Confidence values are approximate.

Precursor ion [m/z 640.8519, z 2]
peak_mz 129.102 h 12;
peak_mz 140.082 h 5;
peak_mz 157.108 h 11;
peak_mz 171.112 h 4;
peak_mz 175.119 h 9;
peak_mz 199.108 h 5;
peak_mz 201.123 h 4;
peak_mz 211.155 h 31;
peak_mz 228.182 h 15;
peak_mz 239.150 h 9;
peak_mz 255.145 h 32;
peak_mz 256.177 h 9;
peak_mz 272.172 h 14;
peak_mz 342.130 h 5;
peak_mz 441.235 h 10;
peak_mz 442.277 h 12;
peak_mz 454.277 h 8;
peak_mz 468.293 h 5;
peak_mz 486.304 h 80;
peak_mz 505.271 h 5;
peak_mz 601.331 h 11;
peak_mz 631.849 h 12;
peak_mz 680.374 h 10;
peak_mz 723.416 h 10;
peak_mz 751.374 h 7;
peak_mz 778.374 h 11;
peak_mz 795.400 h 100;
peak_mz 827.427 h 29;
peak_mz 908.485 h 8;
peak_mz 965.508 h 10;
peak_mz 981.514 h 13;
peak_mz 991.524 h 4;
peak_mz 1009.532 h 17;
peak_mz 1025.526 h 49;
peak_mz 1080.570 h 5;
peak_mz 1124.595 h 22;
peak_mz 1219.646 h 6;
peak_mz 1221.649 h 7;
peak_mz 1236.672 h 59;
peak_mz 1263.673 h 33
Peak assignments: y1 +R at 175.119 | y2 +P at 272.172 | y4 +IT at 486.304 | y5 +D at 601.331 | y7 +PE at 827.427 | y9 +PT at 1025.526 | y10 +V at 1124.595 | b2 +RV at 256.177 | b4 +PT at 454.277 | b6 +PE at 680.374 | b7 +D at 795.400 | b8 +I at 908.485 | b9 +T at 1009.532 | b9^2+ at 505.271 | y1-H2O at 157.108 | y2-NH3 at 255.145 | y4-H2O at 468.293 | b2-NH3 at 239.150 | b7-NH3 at 778.374 | b9-H2O at 991.524 | a2 at 228.182 | prec-H2O^2+ at 631.849 | int. PT-CO at 171.112 | int. PT at 199.108 | int. PED at 342.130
Assignment: RVPTPEDITPR
Certainty: high
PTMs: none; Intensity explained: 68%; Backbone bonds with an ion: 8 of 10; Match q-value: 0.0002; Source protein: NADH dehydrogenase [ubiquinone] 1 alpha subcomplex assembly factor 3 (nuaf-3, Q93931); Precursor neutral mass: 1279.689 Da; Peptide ends: one end was not made by the enzyme

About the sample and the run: Sample: Caenorhabditis elegans. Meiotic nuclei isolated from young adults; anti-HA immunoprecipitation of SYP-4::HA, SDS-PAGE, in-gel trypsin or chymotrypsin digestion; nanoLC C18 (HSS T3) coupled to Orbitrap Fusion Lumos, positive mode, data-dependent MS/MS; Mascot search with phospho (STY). Sample details: strain: syp-4::ha(ie29); gfp::cosa-1(meIs8); genotype: HA-tagged SYP-4, GFP-tagged COSA-1; material: meiotic nuclei from germline; time: young adult (48 hours after L1); medium: peptone-enriched nematode growth medium with E. coli OP50; treatment: bait: anti-HA antibody (SYP-4::HA); extract: anti-HA immunoprecipitation, in-gel digestion. The protease here was chymotrypsin.